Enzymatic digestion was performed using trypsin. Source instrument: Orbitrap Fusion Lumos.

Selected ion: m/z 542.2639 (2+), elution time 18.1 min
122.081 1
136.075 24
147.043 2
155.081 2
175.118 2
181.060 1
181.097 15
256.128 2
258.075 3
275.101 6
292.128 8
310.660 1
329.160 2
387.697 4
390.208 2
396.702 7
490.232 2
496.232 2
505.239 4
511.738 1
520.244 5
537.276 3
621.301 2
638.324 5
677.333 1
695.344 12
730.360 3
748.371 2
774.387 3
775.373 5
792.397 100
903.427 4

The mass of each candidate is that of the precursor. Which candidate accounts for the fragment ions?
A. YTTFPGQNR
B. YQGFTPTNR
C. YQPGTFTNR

Pick C, YQPGTFTNR. Looking at matched b and y ions, we get 1 for A, 5 for B and 8 for C.

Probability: 0.99
Assignments: 136.075 = immonium Y; 155.081 = int(PG); 175.118 = y1+; 256.128 = int(PGT); 275.101 = b2-NH3+; 292.128 = b2+; 310.660 = y5-H2O++; 387.697 = y7-H2O++; 390.208 = y3+; 396.702 = y7++; 520.244 = y4-NH3+; 537.276 = y4+; 621.301 = y5-NH3+; 638.324 = y5+; 677.333 = y6-H2O+; 695.344 = y6+; 774.387 = y7-H2O+; 775.373 = y7-NH3+; 792.397 = y7+; 903.427 = y8-NH3+